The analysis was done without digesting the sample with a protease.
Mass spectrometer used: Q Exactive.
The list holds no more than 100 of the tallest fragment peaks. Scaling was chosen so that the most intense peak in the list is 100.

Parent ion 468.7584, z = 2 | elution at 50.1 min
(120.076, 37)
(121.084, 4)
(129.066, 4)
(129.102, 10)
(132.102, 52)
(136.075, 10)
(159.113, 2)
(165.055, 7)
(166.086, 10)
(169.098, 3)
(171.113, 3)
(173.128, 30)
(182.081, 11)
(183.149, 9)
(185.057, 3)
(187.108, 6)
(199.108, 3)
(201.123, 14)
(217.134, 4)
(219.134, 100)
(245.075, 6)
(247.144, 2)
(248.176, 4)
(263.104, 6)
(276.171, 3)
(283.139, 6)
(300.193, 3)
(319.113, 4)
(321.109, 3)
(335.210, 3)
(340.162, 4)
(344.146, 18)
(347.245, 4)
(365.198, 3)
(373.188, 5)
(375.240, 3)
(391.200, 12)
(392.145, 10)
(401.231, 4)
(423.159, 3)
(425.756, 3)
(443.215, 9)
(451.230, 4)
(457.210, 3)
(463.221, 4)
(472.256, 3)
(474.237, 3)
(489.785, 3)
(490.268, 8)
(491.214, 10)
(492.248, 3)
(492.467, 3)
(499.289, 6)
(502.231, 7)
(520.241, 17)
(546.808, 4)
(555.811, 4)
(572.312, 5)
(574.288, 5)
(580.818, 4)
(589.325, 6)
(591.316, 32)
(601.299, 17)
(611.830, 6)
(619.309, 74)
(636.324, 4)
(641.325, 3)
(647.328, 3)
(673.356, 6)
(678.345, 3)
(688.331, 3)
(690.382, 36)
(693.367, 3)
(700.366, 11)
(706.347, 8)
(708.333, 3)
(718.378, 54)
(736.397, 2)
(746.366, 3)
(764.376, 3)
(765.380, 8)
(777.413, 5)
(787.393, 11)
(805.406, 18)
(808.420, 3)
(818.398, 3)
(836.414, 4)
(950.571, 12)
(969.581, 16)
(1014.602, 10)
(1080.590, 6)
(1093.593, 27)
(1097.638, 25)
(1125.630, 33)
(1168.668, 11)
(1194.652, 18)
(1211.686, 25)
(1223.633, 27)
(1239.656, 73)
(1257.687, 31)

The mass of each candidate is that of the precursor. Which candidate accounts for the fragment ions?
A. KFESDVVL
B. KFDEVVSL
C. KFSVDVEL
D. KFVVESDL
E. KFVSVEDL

B fits best. Counting the matched b and y ions gives 6 for A, 8 for B, 4 for C, 6 for D and 6 for E.

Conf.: almost certain
Fragment annotation: y1 (132.10), y2-H2O (201.12), y2 (219.13), a2 (248.18), b2 (276.17), y3-H2O (300.19), int DEV (344.15), b3-H2O (373.19), b3 (391.20), int FDE (392.15), int DEVV (443.22), int FDEV (491.21), a4 (492.25), b4-H2O (502.23), b4 (520.24), a5 (591.32), b5-H2O (601.30), b5 (619.31), a6 (690.38), b6-H2O (700.37), b6 (718.38), a7 (777.41), b7-H2O (787.39), b7 (805.41)